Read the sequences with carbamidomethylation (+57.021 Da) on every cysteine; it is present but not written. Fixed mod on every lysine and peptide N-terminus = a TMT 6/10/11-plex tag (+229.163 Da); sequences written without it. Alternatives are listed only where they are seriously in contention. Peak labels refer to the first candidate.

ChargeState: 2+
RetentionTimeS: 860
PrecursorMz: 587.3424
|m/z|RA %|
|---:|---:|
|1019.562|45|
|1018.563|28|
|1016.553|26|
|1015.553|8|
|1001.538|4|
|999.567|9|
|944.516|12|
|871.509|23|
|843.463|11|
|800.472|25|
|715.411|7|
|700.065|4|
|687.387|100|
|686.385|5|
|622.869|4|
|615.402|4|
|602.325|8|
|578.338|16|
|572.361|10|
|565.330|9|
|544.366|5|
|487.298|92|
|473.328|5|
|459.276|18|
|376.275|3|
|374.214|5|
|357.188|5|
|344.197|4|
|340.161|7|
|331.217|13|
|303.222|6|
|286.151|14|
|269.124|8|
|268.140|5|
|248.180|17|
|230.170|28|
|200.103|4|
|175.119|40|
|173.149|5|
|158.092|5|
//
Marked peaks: y1-NH3 158.092; y1 175.119; int(AQ) 200.103; whole tag 230.170; y2-NH3 286.151; a1 303.222; b1 331.217; y3-NH3 357.188; y3 374.214; b2 459.276; y4 487.298; a3 544.366; b3 572.361; precursor-H2O²⁺ 578.338; y5 602.325; b4 687.387; y6 715.411; b5 800.472; y7 843.463; b6 871.509; b7 999.567
Plausible peptides:
  TQIDLAQR, probability 0.99
Chemical formula: C47[13C]4H89N14[15N]O16 | Theoretical neutral mass: 1172.6716 Da | Matched intensity: 69% | Bonds covered: 7 of 7 | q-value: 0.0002 | From protein: Eukaryotic translation initiation factor 3 subunit F (CTHT_0051990, G0SDJ3) | Measured neutral mass: 1172.670 Da

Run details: Species: Thermochaetoides thermophila. Experimental condition: strain: CGMCC 3.17990; material: mycelium; medium: CCM medium; time: 3 days growth; temperature: 30, 50 and 55 °C mixed in one TMT set; fraction: 3. The sample was digested using trypsin. The instrument was Q Exactive Plus, and the fragmentation method was HCD.